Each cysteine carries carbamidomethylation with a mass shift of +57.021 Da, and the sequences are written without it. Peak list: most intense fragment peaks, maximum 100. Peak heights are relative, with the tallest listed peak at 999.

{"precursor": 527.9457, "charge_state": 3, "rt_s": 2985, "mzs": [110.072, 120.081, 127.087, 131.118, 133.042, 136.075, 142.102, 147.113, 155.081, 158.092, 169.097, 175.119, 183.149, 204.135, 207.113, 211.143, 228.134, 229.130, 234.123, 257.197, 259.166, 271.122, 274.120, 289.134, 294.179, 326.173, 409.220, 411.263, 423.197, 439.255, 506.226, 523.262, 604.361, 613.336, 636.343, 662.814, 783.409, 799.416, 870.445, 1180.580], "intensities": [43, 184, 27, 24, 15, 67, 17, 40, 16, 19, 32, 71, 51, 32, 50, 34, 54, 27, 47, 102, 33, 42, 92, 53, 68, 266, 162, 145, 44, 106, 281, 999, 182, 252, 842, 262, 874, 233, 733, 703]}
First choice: LCKPNVSFLNFSR (confidence 99%)
Mods: only the fixed ones; Elemental formula: C71H112N20O19S; Calculated mass: 1580.8133 Da; Error: +1.2 ppm; Share of listed intensity explained: 63%; Backbone bonds with an ion: 7 of 12; Protein match: Phosphoglycerate dehydrogenase (CHLRE_07g344550v5, A0A2K3DKU5); Location: 317-329; Order taken from the database: L1-C2, K3-V6, F11-S12
Fragment matches: 120.081 immonium F, 133.042 immonium C(cam), 158.092 y1-NH3, 175.119 y1, 228.134 internal-LN, 274.120 b2, 289.134 internal-CK, 409.220 y3, 506.226 y4-NH3, 523.262 y4, 636.343 y5, 783.409 y6, 799.416 b7, 870.445 y7

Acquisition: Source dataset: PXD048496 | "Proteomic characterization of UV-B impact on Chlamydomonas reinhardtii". The sample is from Chlamydomonas reinhardtii. Recorded for this sample: material: cells, membrane-enriched pellet; treatment: control (UV-B blocked); time: 16 h; medium: High Salt Medium. The digestion used trypsin. The instrument in this experiment was Q Exactive HF.